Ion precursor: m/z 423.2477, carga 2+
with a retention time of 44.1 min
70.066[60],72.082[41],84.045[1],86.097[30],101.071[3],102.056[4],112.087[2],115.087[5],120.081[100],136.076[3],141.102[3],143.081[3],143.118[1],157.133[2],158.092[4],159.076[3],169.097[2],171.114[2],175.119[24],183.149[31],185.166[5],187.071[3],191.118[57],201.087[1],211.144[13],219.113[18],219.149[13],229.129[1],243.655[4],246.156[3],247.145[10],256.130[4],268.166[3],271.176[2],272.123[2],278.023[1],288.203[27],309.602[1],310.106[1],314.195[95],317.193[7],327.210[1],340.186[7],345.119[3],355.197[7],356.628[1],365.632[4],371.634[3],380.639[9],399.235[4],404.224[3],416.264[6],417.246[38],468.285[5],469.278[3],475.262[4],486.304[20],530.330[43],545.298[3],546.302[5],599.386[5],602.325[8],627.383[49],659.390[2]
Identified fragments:
70.066 → immonium P
84.045 → immonium E-H2O
86.097 → immonium L/I
102.056 → immonium E
112.087 → immonium R-NH3
120.081 → immonium F
141.102 → int. AP-CO
158.092 → y1-NH3
169.097 → int. AP
175.119 → y1
183.149 → int. PL-CO
191.118 → a2
211.144 → int. PL
219.113 → b2
271.176 → y2-NH3
288.203 → y2
314.195 → y5²⁺
340.186 → int. PLE
399.235 → y3-H2O
417.246 → y3
530.330 → y4
627.383 → y5
Proposed peptides:
1) FAPLELR [0.99]
PTMs: none
Chemical formula: C40H64N10O10
Precursor mass error: +0.2 ppm
Bond coverage: 5 of 6
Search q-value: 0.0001
Organism: Frankia alni

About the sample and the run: This one is from Frankia alni ACN14a. Sample details: strain: ACN14a. For digestion, trypsin was used. The spectra were recorded on Q Exactive.